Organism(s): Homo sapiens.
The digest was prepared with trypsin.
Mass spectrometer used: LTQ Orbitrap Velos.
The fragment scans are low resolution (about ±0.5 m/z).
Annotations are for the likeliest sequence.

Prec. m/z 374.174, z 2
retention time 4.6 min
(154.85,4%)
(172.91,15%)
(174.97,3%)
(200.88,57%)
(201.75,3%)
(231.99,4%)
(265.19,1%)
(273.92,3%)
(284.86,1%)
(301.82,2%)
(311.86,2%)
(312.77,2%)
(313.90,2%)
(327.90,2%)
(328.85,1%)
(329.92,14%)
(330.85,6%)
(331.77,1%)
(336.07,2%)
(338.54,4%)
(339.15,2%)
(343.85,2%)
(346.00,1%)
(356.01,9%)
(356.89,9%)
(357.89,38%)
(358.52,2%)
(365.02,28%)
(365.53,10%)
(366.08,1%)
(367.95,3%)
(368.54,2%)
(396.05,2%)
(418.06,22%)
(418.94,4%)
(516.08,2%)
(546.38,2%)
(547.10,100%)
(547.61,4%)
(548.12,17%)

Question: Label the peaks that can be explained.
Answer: 172.91 a2+; 174.97 y1+; 200.88 b2+; 231.99 y2+; 273.92 y7++; 338.54 y8++; 365.02 p-H2O++; 516.08 b7+; 547.10 y7+

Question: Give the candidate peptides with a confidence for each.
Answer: AESGGGGGR
ID confidence: 95%

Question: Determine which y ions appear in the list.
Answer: y1, y2, y7 and y8.

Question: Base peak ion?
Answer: Assignment for m/z 547.10: y7+, i.e. the last 7 residues (SGGGGGR), charge 1+.